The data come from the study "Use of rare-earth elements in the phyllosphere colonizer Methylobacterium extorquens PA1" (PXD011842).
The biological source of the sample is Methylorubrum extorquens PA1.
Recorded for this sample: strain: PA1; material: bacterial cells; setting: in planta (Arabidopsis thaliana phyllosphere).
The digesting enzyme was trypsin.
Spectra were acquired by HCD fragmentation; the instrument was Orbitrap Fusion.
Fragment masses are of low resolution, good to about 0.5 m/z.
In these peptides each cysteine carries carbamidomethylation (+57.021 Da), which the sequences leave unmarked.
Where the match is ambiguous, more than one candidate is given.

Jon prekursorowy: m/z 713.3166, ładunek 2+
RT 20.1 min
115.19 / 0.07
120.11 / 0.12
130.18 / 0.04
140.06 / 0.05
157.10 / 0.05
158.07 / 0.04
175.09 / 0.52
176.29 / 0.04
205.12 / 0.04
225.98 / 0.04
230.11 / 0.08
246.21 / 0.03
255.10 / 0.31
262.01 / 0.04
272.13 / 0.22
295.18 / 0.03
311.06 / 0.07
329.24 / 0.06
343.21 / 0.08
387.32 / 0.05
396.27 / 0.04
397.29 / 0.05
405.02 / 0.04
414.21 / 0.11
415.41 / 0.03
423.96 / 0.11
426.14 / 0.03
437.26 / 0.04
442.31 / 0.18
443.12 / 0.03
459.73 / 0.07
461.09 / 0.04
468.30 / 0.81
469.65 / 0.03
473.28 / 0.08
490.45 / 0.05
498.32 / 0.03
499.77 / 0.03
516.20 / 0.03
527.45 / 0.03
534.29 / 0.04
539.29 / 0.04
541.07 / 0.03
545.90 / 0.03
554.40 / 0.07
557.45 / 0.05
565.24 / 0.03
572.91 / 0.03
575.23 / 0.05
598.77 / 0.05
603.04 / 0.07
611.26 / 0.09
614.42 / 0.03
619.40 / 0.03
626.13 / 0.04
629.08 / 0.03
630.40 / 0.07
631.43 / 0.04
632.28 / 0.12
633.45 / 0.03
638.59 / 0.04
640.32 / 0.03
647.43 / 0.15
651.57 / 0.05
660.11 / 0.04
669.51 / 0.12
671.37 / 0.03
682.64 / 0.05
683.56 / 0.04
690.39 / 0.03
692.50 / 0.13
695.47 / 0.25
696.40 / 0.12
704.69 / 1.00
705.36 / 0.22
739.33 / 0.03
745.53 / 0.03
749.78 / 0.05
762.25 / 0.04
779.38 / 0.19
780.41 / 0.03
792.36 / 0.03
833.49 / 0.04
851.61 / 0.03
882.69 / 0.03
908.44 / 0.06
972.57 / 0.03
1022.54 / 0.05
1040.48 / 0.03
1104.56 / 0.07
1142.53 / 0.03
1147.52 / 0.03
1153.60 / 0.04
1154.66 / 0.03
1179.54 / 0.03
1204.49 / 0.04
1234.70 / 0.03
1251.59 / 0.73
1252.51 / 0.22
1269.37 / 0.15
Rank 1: FGGGGDRFGGGGGGDR
Probability correct: 99%
Next best: none in contention
Modifications: none
Chemical formula: C58H84N22O21
Calculated mass: 1424.6181 Da
Error: +0.4 ppm
Explained intensity: 50%
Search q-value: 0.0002
Protein match: Putative transcriptional regulator, cold shock protein (TK0001_2794, A0A1P8QSU0)
Organism: Methylorubrum extorquens
Fragment matches: y1-H2O+ = 157.10, y1+ = 175.09, b2+ = 205.12, y2-H2O+ = 272.13, y3-H2O+ = 329.24, y10++ = 468.30, b6-H2O+ = 473.28, y7+ = 575.23, y14++ = 611.26, a7+ = 619.40, y8+ = 632.28, y8+ isotope = 633.45, b7+ = 647.43, precursor-H2O++ = 704.69, y9+ = 779.38, y9+ isotope = 780.41, b9-H2O+ = 833.49, b10+ = 908.44, b12+ = 1022.54, y13-NH3+ = 1147.52, b15+ = 1251.59, b15+ isotope = 1252.51